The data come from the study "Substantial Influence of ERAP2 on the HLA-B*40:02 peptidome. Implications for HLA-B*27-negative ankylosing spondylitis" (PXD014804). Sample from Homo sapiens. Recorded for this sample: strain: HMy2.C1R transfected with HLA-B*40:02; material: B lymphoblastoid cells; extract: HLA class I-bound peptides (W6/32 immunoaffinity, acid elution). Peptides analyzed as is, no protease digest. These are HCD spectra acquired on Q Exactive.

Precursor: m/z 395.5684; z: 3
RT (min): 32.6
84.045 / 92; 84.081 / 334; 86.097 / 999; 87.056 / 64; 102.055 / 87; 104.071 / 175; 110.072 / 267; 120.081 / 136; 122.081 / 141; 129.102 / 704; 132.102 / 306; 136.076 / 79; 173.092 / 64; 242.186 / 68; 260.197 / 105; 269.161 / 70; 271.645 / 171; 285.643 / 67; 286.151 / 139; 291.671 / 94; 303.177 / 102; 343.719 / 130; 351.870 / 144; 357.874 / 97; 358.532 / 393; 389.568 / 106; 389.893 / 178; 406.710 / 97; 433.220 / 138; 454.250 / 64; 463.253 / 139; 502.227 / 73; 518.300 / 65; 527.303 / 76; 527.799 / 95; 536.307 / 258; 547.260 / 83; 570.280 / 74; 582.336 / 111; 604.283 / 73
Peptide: REFHNKLKL [high, 99%]
Theoretical neutral mass: 1183.6826 Da
Mass error: +0.7 ppm
Backbone bonds with an ion: 6 of 8
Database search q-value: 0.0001
Observed mass: 1183.683 Da
Marked peaks: 84.05 imm(E-H2O), 84.08 imm(K-NH3), 86.10 imm(L/I), 87.06 imm(N), 102.06 imm(E), 110.07 imm(H), 120.08 imm(F), 132.10 y(1), 242.19 y(2)-H2O, 260.20 y(2), 285.64 b(4)(2+), 286.15 b(2), 389.57 parent-H2O(3+), 389.89 parent-NH3(3+), 406.71 b(6)(2+), 433.22 b(3), 454.25 b(7)-H2O(2+), 463.25 b(7)(2+), 518.30 b(8)-H2O(2+), 527.30 b(8)(2+), 570.28 b(4)